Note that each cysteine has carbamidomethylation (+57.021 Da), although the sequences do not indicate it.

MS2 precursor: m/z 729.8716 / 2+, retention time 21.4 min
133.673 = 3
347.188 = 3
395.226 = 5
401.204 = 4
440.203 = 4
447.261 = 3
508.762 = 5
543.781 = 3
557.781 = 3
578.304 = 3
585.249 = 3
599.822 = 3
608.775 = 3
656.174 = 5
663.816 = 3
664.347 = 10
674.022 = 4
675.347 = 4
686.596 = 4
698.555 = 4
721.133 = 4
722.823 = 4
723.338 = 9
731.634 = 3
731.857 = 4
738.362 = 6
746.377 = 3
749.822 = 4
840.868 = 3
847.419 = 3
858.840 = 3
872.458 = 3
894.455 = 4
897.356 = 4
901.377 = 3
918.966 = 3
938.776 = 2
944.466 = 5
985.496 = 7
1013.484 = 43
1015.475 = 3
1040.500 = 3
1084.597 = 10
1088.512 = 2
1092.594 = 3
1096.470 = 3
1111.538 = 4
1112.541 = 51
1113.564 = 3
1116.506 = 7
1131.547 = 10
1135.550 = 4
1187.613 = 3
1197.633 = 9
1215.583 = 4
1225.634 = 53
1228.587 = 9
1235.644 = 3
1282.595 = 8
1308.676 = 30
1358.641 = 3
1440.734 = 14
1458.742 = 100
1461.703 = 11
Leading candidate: unknown

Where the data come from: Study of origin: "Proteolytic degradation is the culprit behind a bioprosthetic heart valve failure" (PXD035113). Origin (species): Homo sapiens. Digestion was done with trypsin. The instrument was maXis.